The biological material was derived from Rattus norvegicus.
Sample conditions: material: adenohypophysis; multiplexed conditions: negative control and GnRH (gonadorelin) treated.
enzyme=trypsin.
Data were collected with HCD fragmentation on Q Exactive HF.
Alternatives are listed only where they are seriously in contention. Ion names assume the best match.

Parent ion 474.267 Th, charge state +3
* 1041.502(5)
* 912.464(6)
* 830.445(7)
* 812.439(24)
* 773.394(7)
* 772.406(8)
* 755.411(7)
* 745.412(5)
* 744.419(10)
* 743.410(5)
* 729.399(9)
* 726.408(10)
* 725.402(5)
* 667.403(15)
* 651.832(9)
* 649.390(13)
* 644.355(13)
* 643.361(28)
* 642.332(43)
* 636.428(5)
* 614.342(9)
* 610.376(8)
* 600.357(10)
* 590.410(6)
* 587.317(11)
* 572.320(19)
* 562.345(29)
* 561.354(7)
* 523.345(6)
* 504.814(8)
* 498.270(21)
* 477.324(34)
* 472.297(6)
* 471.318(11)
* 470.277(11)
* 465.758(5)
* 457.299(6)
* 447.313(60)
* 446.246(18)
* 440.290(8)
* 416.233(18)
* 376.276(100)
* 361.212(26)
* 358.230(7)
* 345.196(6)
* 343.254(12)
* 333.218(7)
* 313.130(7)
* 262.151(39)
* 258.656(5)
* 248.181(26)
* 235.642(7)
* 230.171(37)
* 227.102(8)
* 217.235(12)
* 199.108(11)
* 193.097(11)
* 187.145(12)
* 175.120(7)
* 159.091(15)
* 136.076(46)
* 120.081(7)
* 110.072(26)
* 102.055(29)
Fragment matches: y1 +K(tmt) at 376.276, y3 +SW at 649.390, b1 +(tmt)-Q at 358.230, b2 +V at 457.299, b3 +D at 572.320, b4 +A at 643.361, b5 +E at 772.406, y5-H2O(2+) at 416.233, imm E at 102.055, imm W at 159.091, cleaved tag at 230.171
Shortlist:
1) (tmt)-QVDAESWK(tmt) (99%)
Elemental formula: C58[13C]8H103N13[15N]2O19; Monoisotopic mass: 1419.7764 Da; Intensity explained: 28%; Bonds covered: 6 of 7; Observed mass: 1419.779 Da
Probably co-isolated: (tmt)-DAPELGYAK(tmt), charge 3, m/z 474.61; its peaks: y2 at 447.313, y3 at 610.376, b4 at 642.332, y4 at 667.403, b5 at 755.411, b6 at 812.439